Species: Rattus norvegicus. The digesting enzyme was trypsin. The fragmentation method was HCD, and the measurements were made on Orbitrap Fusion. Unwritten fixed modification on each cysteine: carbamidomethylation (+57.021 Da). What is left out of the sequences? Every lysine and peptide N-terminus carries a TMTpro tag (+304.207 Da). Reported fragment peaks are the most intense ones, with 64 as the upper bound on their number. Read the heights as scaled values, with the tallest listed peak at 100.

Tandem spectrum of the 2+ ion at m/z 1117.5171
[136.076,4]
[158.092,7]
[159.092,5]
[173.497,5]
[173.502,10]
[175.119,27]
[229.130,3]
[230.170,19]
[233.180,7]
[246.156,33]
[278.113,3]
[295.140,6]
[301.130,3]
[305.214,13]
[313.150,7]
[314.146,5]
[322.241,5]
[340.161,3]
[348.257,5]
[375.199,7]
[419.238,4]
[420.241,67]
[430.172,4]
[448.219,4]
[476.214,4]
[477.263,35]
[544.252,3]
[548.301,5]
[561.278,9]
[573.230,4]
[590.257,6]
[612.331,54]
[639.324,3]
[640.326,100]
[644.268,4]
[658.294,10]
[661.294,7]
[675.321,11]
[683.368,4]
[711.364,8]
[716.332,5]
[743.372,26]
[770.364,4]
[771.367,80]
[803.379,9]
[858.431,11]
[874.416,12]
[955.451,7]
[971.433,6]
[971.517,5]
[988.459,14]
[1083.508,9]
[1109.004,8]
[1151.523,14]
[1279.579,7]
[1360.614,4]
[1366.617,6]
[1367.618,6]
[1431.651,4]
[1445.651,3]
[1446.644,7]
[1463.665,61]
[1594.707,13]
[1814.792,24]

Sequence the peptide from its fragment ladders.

The precursor ion (m/z 1117.5171, charge 2+) has a neutral mass of 2233.020 Da.

With water plus a proton (19.018) as the starting point, the y ladder from the C-terminus reads:
y1 175.119: +156.101 = R
y2 246.156: +71.037 = A
y3 375.199: +129.043 = E
y4 561.278: +186.079 = W
y5 675.321: +114.043 = N
y6 803.379: +128.058 = Q
y7 874.416: +71.037 = A
y8 988.459: +114.043 = N
y9 1151.523: +163.064 = Y
y10 1279.579: +128.056 = Q
y11 1366.617: +87.038 = S
y12 1463.665: +97.048 = P
y13 1594.707: +131.042 = M
y15 1814.792: +220.085 = a gap, perhaps G + Y
Final y -> MH+: 419.23 = D with the terminal +304.21

b series, N-terminal residue first, counted from a proton (1.007):
b1 420.241: +419.234 = D with the terminal +304.21
b2 477.263: +57.022 = G
b3 640.326: +163.063 = Y
b4 771.367: +131.041 = M
b6 955.451: +184.084 = a gap, perhaps P + S
b7 1083.508: +128.057 = Q
b9 1360.614: +277.106 = a gap, perhaps N + Y
b10 1431.651: +71.037 = A

The match is DGYMPSQYNAQNWEAR (calculated mass 2233.018 Da).

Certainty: high, 99%
Annotation: 136.076: immonium Y; 158.092: y1-NH3; 159.092: immonium W; 175.119: y1; 229.130: y2-NH3; 246.156: y2; 278.113: YN internal; 295.140: PSQ-H2O internal; 301.130: NW internal; 305.214: whole tag; 313.150: PSQ internal; 314.146: NAQ internal; 375.199: y3; 420.241: b1; 430.172: NWE internal; 476.214: PSQY internal; 477.263: b2; 544.252: y4-NH3; 561.278: y4; 590.257: PSQYN internal; 612.331: a3; 640.326: b3; 658.294: y5-NH3; 661.294: PSQYNA internal; 675.321: y5; 743.372: a4; 771.367: b4; 803.379: y6; 874.416: y7; 955.451: b6; 971.433: y8-NH3; 988.459: y8; 1083.508: b7; 1109.004: prec-NH3 2+; 1151.523: y9; 1279.579: y10; 1360.614: b9; 1366.617: y11; 1367.618: y11 M+1; 1431.651: b10; 1445.651: y12-H2O; 1446.644: y12-NH3; 1463.665: y12; 1594.707: y13; 1814.792: y15